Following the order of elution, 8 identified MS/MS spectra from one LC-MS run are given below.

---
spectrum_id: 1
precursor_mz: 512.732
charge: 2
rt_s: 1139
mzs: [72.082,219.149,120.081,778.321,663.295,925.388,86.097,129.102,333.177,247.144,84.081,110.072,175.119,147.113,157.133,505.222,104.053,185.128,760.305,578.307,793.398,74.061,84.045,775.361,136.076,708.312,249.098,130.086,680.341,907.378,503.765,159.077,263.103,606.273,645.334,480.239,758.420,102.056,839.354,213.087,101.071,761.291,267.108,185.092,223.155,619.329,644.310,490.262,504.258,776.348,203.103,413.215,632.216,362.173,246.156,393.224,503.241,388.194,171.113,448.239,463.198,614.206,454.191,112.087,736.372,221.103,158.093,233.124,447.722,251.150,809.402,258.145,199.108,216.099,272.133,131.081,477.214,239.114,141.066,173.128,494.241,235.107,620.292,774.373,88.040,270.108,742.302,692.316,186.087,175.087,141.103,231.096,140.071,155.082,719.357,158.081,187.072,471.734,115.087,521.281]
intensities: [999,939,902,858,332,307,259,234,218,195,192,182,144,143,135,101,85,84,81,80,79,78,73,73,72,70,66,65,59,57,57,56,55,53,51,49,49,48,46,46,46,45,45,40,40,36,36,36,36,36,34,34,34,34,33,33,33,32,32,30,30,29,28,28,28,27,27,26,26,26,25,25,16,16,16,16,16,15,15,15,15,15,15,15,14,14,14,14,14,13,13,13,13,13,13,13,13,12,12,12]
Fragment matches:
y1 +K	147.113
y3 +GE	333.177
y5 +GD	505.222
y6 +T	606.273
y7 +G	663.295
y8 +D	778.321
y9 +F	925.388
y9²⁺	463.198
b2 +VF	247.144
b3 +D	362.173
y1-H2O	129.102
y1-NH3	130.086
y2-H2O	258.145
y8-H2O	760.305
y8-NH3	761.291
y9-H2O	907.378
y9-H2O²⁺	454.191
a2	219.149
int(GT-CO)	131.081
int(GT-H2O)	141.066
int(GT)	159.077
int(GE)	187.072
int(GTG)	216.099
int(FD-CO)	235.107
int(FD)	263.103
immonium V	72.082
immonium T	74.061
immonium E-H2O	84.045
immonium K-NH3	84.081
immonium D	88.040
immonium E	102.056
immonium F	120.081
First choice: VFDGTGDGEK (prob. 99%)
Modifications: none

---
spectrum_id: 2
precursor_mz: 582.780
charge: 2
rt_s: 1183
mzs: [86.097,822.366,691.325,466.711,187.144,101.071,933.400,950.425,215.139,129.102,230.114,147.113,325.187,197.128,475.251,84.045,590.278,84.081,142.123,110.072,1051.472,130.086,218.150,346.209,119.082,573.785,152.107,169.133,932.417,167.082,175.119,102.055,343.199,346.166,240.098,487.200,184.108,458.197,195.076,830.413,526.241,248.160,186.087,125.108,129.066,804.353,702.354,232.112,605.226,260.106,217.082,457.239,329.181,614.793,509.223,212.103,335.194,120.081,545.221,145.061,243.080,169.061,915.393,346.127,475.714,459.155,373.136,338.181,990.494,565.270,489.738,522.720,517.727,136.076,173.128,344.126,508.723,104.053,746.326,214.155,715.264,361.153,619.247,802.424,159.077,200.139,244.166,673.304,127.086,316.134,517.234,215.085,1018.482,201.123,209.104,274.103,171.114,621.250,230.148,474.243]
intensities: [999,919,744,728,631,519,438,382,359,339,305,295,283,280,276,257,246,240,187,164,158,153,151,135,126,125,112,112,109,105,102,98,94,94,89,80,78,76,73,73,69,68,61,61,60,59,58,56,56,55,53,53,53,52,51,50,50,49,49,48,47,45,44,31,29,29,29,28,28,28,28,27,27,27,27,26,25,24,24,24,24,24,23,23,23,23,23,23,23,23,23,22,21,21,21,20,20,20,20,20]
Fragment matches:
y1 +K	147.113
y2 +A	218.150
y3 +Q	346.209
y4 +E	475.251
y5 +D	590.278
y6 +T	691.325
y6²⁺	346.166
y7 +M	822.366
y8 +Q	950.425
y8²⁺	475.714
y9 +T	1051.472
y9²⁺	526.241
b2 +LT	215.139
b3 +Q	343.199
b4 +M	474.243
y1-H2O	129.102
y1-NH3	130.086
y2-H2O	200.139
y2-NH3	201.123
y3-NH3	329.181
y4-H2O	457.239
y7-H2O	804.353
y8-H2O	932.417
y8-NH3	933.400
y8-H2O²⁺	466.711
y9-H2O²⁺	517.234
y9-NH3²⁺	517.727
b2-H2O	197.128
b3-H2O	325.187
a2	187.144
int(TQ-H2O)	212.103
int(TD)	217.082
int(TQ)	230.114
int(QM-CO)	232.112
int(QM)	260.106
int(TDE)	346.127
int(TQM)	361.153
int(DEQ)	373.136
immonium E-H2O	84.045
immonium K-NH3	84.081
immonium L/I	86.097
immonium Q	101.071
immonium E	102.055
immonium M	104.053
First choice: LTQMTDEQAK (prob. 99%)
Modifications: none

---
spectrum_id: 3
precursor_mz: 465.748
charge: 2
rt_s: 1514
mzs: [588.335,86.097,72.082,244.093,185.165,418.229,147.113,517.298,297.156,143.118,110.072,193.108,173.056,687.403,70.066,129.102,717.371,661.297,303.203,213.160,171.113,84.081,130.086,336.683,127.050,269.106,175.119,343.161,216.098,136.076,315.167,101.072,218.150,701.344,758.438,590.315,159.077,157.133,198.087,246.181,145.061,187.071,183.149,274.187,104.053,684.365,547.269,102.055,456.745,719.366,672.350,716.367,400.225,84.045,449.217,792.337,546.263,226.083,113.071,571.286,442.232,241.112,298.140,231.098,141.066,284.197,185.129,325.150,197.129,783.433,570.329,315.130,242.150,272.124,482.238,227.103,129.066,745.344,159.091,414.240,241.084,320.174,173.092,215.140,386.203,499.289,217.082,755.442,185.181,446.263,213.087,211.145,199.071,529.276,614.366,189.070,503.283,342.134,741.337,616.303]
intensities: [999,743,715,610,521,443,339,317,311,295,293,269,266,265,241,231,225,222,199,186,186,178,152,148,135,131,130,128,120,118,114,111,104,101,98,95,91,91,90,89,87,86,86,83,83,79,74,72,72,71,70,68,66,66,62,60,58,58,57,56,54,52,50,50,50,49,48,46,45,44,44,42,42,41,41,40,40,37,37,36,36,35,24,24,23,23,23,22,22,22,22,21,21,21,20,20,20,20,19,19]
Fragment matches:
y1 +K	147.113
y2 +V	246.181
y3 +G	303.203
y4 +D	418.229
y5 +V	517.298
y6 +A	588.335
y7 +V	687.403
y8 +A	758.438
b2 +GD	173.056
b3 +A	244.093
b4 +V	343.161
y1-H2O	129.102
y1-NH3	130.086
y5-H2O	499.289
y6-H2O	570.329
b3-H2O	226.083
b4-H2O	325.150
a2	145.061
a3	216.098
a4	315.167
parent-H2O²⁺	456.745
int(AVA)	242.150
int(VDG)	272.124
immonium V	72.082
immonium K-NH3	84.081
First choice: GDAVAVDGVK (prob. 99%)
Modifications: none

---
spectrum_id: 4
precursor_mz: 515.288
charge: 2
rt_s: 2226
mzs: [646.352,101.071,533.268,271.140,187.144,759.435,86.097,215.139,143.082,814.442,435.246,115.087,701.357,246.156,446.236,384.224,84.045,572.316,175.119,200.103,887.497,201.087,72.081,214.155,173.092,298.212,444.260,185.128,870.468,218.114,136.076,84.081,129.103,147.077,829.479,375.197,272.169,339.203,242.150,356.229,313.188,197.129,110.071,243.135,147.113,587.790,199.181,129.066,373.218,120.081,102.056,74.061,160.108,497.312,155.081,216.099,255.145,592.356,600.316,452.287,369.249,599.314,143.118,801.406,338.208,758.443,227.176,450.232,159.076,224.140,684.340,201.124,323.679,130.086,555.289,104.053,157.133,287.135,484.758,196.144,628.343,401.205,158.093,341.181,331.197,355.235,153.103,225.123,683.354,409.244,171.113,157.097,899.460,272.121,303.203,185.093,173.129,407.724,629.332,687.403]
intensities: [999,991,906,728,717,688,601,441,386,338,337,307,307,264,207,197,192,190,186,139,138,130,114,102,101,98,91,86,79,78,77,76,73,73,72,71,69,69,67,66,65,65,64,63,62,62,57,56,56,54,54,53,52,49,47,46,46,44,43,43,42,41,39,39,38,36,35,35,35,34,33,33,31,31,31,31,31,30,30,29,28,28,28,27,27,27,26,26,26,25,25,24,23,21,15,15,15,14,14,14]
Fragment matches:
y1 +R	175.119
y2 +A	246.156
y3 +E	375.197
y4 +A	446.236
y5 +S	533.268
y6 +L	646.352
y6²⁺	323.679
y7 +L	759.435
y8 +Q	887.497
b2 +AA	143.082
b3 +Q	271.140
b4 +L	384.224
b5 +L	497.312
y1-NH3	158.093
y6-H2O	628.343
y8-NH3	870.468
y8-H2O²⁺	435.246
a2	115.087
a4	356.229
int(SA)	159.076
int(AE-CO)	173.092
int(LS-CO)	173.129
int(LL-CO)	199.181
int(AQ)	200.103
int(AE)	201.087
int(LS)	201.124
int(QL-CO)	214.155
int(LL)	227.176
int(QL)	242.150
int(AQL)	313.188
int(QLL)	355.235
int(LSAE)	401.205
immonium E-H2O	84.045
immonium L/I	86.097
immonium Q	101.071
immonium E	102.056
First choice: AAQLLSAEAR (prob. 99%)
Modifications: none

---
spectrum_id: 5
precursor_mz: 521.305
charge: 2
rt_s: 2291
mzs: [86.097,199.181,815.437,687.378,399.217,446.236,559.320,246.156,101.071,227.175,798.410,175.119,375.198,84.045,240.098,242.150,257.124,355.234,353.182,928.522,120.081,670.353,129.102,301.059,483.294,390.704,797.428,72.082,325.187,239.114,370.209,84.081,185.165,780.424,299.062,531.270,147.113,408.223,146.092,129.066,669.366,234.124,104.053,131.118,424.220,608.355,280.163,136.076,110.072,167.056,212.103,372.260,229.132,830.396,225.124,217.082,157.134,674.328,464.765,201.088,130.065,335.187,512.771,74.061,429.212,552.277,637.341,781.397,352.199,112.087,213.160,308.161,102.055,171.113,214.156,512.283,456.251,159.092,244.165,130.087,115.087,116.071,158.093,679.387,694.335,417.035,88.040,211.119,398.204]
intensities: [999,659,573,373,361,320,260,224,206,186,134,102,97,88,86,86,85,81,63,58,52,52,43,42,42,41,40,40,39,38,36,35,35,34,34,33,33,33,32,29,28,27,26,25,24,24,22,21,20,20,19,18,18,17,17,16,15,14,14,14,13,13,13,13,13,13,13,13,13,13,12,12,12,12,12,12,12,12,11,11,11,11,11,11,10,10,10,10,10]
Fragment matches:
y1 +R	175.119
y2 +A	246.156
y3 +E	375.198
y4 +A	446.236
y5 +I	559.320
y5²⁺	280.163
y6 +Q	687.378
y7 +Q	815.437
y7²⁺	408.223
y8 +I	928.522
y8²⁺	464.765
b2 +II	227.175
b3 +Q	355.234
b4 +Q	483.294
y1-NH3	158.093
y2-NH3	229.132
y4-NH3	429.212
y6-H2O	669.366
y6-NH3	670.353
y6-H2O²⁺	335.187
y7-H2O	797.428
y7-NH3	798.410
y7-H2O²⁺	399.217
y8-NH3²⁺	456.251
a2	199.181
int(AE)	201.088
int(IQ-CO)	214.156
int(IQ)	242.150
int(QQ)	257.124
int(IQQ)	370.209
immonium E-H2O	84.045
immonium L/I	86.097
immonium Q	101.071
immonium E	102.055
immonium R-NH3	112.087
First choice: IIQQIAEAR (prob. 99%)
Modifications: none

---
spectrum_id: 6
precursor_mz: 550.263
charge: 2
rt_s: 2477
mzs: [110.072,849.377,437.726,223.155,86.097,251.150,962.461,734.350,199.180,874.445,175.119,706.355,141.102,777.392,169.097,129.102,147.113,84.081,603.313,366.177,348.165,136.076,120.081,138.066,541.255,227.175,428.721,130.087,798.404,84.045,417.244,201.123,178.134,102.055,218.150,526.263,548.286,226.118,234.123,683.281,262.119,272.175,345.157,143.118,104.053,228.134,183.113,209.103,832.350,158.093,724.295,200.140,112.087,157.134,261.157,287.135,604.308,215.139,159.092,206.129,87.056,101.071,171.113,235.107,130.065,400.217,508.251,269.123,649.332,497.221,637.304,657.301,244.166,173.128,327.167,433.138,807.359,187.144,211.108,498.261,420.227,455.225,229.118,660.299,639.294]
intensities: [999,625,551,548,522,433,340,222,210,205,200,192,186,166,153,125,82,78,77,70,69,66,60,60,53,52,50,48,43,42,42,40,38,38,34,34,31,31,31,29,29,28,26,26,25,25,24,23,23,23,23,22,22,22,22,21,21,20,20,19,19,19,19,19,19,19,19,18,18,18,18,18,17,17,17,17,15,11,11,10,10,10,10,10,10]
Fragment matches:
y1 +R	175.119
y3 +LE	417.244
y5 +GE	603.313
y6 +M	734.350
y7 +D	849.377
y8 +L	962.461
b2 +HL	251.150
b3 +D	366.177
b4 +M	497.221
b6 +GE	683.281
y1-NH3	158.093
y2-NH3	287.135
y3-NH3	400.217
y7-NH3	832.350
b3-H2O	348.165
a2	223.155
parent-H2O²⁺	541.255
int(LD-CO)	201.123
int(LD)	229.118
int(DMGE)	433.138
immonium E-H2O	84.045
immonium L/I	86.097
immonium E	102.055
immonium M	104.053
immonium H	110.072
immonium R-NH3	112.087
First choice: HLDMGELER (prob. 99%)
Modifications: none
Looks chimeric with: LIPAGTGAAMAK, 2+, precursor 550.81. Ions: y1 147.113, y2 218.150, b2 227.175, y4 420.227, y6 548.286, y7 649.332, y8 706.355, y9 777.392, y10 874.445

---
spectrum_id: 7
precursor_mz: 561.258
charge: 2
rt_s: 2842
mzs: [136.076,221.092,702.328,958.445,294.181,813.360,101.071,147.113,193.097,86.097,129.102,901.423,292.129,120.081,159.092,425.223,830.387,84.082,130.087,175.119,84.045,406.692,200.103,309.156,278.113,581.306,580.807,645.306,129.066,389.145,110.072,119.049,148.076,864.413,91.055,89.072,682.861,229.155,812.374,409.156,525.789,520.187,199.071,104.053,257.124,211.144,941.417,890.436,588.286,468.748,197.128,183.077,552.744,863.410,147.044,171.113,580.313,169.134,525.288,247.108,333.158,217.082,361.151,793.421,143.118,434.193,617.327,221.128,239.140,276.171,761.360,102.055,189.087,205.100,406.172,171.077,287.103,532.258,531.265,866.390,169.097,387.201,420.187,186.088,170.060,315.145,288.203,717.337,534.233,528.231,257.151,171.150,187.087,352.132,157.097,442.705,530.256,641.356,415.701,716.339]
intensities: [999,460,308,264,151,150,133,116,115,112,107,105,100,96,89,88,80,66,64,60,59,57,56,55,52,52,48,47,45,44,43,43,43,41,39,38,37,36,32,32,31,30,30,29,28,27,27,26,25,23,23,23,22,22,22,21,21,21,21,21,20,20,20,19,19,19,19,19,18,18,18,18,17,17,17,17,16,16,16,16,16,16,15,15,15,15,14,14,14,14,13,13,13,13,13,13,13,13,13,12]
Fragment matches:
y1 +K	147.113
y2 +F	294.181
y3 +M	425.223
y4 +Y	588.286
y5 +G	645.306
y6 +G	702.328
y7 +Q	830.387
y7²⁺	415.701
y8 +A	901.423
y9 +G	958.445
b2 +YG	221.092
b3 +A	292.129
b4 +Q	420.187
b6 +GG	534.233
y1-H2O	129.102
y1-NH3	130.087
y2-H2O	276.171
y7-NH3	813.360
y8-NH3²⁺	442.705
y9-NH3	941.417
a2	193.097
parent-NH3²⁺	552.744
int(GA)	129.066
int(QG)	186.088
int(AQ)	200.103
int(GAQ)	257.124
int(GGY)	278.113
int(GYM)	352.132
int(QGGY)	406.172
int(GGYM)	409.156
immonium Q-NH3	84.045
immonium K-NH3	84.082
immonium Q	101.071
immonium M	104.053
immonium F	120.081
immonium Y	136.076
First choice: YGAQGGYMFK (prob. 99%)
Modifications: none

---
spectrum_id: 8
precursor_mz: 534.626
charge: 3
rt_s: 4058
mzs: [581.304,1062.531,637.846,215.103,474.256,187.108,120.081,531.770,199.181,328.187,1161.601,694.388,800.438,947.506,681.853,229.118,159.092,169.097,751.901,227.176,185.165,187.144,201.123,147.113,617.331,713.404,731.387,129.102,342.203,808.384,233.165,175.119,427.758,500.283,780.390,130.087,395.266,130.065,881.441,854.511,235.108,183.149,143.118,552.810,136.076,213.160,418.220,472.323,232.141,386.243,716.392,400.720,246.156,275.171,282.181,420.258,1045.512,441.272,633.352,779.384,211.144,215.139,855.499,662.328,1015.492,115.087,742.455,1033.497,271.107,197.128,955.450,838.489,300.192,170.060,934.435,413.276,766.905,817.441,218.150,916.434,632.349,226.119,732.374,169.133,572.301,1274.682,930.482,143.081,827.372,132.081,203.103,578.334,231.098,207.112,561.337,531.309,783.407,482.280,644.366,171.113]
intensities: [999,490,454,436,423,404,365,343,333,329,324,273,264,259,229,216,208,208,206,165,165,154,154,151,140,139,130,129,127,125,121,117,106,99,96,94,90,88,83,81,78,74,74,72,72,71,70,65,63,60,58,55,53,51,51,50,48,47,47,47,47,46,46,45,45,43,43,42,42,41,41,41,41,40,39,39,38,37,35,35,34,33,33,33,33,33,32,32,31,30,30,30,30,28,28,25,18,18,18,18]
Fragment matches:
y1 +K	147.113
y2 +A	218.150
y3 +G	275.171
y5 +PQ	500.283
y7 +GR	713.404
y8 +S	800.438
y8²⁺	400.720
y9 +F	947.506
y9²⁺	474.256
y10 +D	1062.531
y10²⁺	531.770
y11 +V	1161.601
y11²⁺	581.304
y12 +I	1274.682
y12²⁺	637.846
y13²⁺ +L	694.388
y14²⁺ +D	751.901
b2 +VD	215.103
b3 +L	328.187
b4 +I	441.272
y1-H2O	129.102
y1-NH3	130.087
y2-NH3	201.123
y8-NH3	783.407
y9-NH3	930.482
y10-NH3	1045.512
y11-H2O²⁺	572.301
a2	187.108
a3	300.192
a4	413.276
int(IV-CO)	185.165
int(LI-CO)	199.181
int(FS-CO)	207.112
int(IV)	213.160
int(PQ)	226.119
int(LI)	227.176
int(DL)	229.118
int(FS)	235.108
int(DLI)	342.203
immonium F	120.081
First choice: VDLIVDFSGRPQGAK (prob. 99%)
Modifications: none

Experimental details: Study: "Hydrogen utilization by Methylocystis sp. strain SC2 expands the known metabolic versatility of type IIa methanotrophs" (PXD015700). Taxonomy: Methylocystis hydrogenophila. Protease for the digest: trypsin. MS/MS acquired on Q Exactive.